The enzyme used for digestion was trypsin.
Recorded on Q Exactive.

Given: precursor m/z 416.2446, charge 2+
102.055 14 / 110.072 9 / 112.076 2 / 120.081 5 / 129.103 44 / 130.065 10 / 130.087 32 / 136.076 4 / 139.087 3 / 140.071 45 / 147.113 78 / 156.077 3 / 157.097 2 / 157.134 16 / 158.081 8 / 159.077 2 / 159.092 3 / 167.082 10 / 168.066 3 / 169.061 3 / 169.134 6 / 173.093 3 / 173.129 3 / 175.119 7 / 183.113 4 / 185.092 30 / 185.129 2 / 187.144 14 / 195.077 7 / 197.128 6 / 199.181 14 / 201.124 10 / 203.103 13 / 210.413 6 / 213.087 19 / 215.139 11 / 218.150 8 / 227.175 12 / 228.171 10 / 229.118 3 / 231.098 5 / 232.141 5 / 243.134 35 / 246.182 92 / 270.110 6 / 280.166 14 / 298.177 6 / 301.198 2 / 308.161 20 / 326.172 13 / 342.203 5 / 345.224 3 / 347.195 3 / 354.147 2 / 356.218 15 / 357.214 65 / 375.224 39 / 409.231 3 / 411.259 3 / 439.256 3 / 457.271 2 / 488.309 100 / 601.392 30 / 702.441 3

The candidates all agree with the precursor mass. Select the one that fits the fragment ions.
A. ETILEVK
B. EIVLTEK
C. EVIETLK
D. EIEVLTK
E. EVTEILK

Candidate A.

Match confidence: high
Interpreted peaks:
- y1, 147.113
- y2, 246.182
- y3, 375.224
- y4, 488.309
- y5, 601.392
- y5++, 301.198
- y6, 702.441
- b2, 231.098
- b4, 457.271
- y1-H2O, 129.103
- y1-NH3, 130.087
- y2-H2O, 228.171
- y3-H2O, 357.214
- b2-H2O, 213.087
- b3-H2O, 326.172
- b4-H2O, 439.256
- a1, 102.055
- a2, 203.103
- TI-CO internal, 187.144
- TI-H2O internal, 197.128
- IL-CO internal, 199.181
- EV-CO internal, 201.124
- TI internal, 215.139
- IL internal, 227.175
- EV internal, 229.118
- LE internal, 243.134
- LEV internal, 342.203
- ILE internal, 356.218